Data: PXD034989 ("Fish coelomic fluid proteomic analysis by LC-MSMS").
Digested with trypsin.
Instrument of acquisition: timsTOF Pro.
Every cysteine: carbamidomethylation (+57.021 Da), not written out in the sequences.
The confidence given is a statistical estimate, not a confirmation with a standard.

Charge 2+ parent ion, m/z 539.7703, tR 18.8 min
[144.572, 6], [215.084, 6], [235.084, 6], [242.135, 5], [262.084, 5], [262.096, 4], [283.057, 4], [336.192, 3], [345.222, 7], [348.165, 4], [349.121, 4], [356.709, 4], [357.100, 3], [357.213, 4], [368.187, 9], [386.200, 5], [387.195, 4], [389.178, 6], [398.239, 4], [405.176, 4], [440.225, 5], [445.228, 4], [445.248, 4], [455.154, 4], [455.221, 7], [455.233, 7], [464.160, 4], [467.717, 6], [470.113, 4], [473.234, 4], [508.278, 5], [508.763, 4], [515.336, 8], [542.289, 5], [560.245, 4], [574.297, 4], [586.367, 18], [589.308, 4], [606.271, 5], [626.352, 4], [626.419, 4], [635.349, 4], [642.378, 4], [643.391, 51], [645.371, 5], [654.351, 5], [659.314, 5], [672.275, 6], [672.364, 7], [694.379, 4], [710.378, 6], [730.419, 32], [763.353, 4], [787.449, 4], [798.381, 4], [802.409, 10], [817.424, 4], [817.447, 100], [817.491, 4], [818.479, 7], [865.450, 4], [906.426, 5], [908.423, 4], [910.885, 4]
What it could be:
* TCSSGAGLIGR | 99%
Bond coverage: 6 of 10
Order taken from the database: T1-C2, G7-L8, I9-R11
Peak annotations:
[144.572, 6] (?), [215.084, 6] (?), [235.084, 6] (?), [242.135, 5] (?), [262.084, 5] (b2), [262.096, 4] (?), [283.057, 4] (?), [336.192, 3] (?), [345.222, 7] (y3), [348.165, 4] (?), [349.121, 4] (b3), [356.709, 4] (y8-H2O²⁺), [357.100, 3] (?), [357.213, 4] (?), [368.187, 9] (?), [386.200, 5] (?), [387.195, 4] (?), [389.178, 6] (?), [398.239, 4] (?), [405.176, 4] (?), [440.225, 5] (?), [445.228, 4] (?), [445.248, 4] (?), [455.154, 4] (?), [455.221, 7] (?), [455.233, 7] (?), [464.160, 4] (?), [467.717, 6] (?), [470.113, 4] (?), [473.234, 4] (?), [508.278, 5] (?), [508.763, 4] (?), [515.336, 8] (y5), [542.289, 5] (?), [560.245, 4] (?), [574.297, 4] (?), [586.367, 18] (y6), [589.308, 4] (?), [606.271, 5] (?), [626.352, 4] (y7-NH3), [626.419, 4] (?), [635.349, 4] (?), [642.378, 4] (?), [643.391, 51] (y7), [645.371, 5] (?), [654.351, 5] (?), [659.314, 5] (?), [672.275, 6] (?), [672.364, 7] (?), [694.379, 4] (?), [710.378, 6] (?), [730.419, 32] (y8), [763.353, 4] (?), [787.449, 4] (?), [798.381, 4] (?), [802.409, 10] (?), [817.424, 4] (?), [817.447, 100] (y9), [817.491, 4] (?), [818.479, 7] (?), [865.450, 4] (?), [906.426, 5] (?), [908.423, 4] (?), [910.885, 4] (?)